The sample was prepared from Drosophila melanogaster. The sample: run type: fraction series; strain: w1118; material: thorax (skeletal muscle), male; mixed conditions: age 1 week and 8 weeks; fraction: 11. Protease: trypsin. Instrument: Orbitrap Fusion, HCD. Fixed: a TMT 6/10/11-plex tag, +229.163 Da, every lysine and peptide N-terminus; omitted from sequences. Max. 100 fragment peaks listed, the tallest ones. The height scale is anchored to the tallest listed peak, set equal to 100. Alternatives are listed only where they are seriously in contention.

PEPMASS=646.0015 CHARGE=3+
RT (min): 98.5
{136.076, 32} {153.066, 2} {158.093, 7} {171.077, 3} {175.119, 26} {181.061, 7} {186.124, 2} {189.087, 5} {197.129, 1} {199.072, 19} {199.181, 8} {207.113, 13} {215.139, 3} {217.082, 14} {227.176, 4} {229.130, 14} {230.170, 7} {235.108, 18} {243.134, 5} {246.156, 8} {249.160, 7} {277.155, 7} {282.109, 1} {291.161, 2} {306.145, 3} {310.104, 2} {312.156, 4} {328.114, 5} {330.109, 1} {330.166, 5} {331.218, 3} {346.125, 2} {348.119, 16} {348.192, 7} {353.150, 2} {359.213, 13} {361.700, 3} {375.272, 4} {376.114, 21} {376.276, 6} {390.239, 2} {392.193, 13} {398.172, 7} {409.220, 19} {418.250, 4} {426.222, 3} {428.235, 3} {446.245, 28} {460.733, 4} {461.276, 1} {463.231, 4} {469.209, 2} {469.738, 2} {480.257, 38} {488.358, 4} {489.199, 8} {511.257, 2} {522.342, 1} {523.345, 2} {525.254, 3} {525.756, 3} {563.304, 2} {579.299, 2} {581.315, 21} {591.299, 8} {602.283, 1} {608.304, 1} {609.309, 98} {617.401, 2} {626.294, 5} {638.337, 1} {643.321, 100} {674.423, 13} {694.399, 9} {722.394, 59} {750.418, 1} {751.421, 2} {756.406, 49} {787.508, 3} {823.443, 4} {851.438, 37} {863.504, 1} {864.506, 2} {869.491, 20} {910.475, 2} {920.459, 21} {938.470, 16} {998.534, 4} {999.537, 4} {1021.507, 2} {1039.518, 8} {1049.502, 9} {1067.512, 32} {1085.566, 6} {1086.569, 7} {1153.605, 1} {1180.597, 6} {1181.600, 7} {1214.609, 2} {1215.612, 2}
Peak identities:
- 175.119: y1 +R
- 246.156: y2 +A
- 409.220: y3 +Y
- 480.257: y4 +A
- 643.321: y5 +Y
- 756.406: y6 +I
- 869.491: y7 +L
- 998.534: y8 +E
- 1085.566: y9 +S
- 1214.609: y10 +E
- 359.213: b1 +E
- 446.245: b2 +S
- 609.309: b3 +Y
- 722.394: b4 +I
- 851.438: b5 +E
- 938.470: b6 +S
- 1067.512: b7 +E
- 1180.597: b8 +L
- 158.093: y1-NH3
- 229.130: y2-NH3
- 392.193: y3-NH3
- 463.231: y4-NH3
- 626.294: y5-NH3
- 428.235: b2-H2O
- 591.299: b3-H2O
- 920.459: b6-H2O
- 1049.502: b7-H2O
- 331.218: a1
- 418.250: a2
- 581.315: a3
- 694.399: a4
- 823.443: a5
- 910.475: a6
- 1039.518: a7
- 189.087: int(ES-CO)
- 199.072: int(ES-H2O)
- 199.181: int(LI-CO)
- 207.113: int(YA-CO)
- 215.139: int(IE-CO)
- 217.082: int(ES)
- 227.176: int(LI)
- 235.108: int(YA)
- 243.134: int(IE)
- 249.160: int(YI-CO)
- 277.155: int(YI)
- 306.145: int(AYA)
- 312.156: int(IES-H2O)
- 328.114: int(ESE-H2O)
- 330.166: int(IES)
- 346.125: int(ESE)
- 348.192: int(IYA)
- 390.239: int(LIY)
- 398.172: int(YAY)
- 461.276: int(LIYA)
- 469.209: int(YAYA)
- 511.257: int(IYAY)
- 136.076: immonium Y
- 230.170: tag ion
- 999.537: y8 isotope
- 1086.569: y9 isotope
- 1181.600: b8 isotope
- 1215.612: y10 isotope
Best hit: ESYIESELIYAYAR, 99%
Modified residues: only the fixed ones
Monoisotopic mass: 1934.9828 Da
Backbone bonds with an ion: 13 of 13
Source protein: Clathrin heavy chain (Chc, P29742)
Organism: Drosophila melanogaster
Observed mass: 1934.983 Da
Residues whose order the peaks leave open: none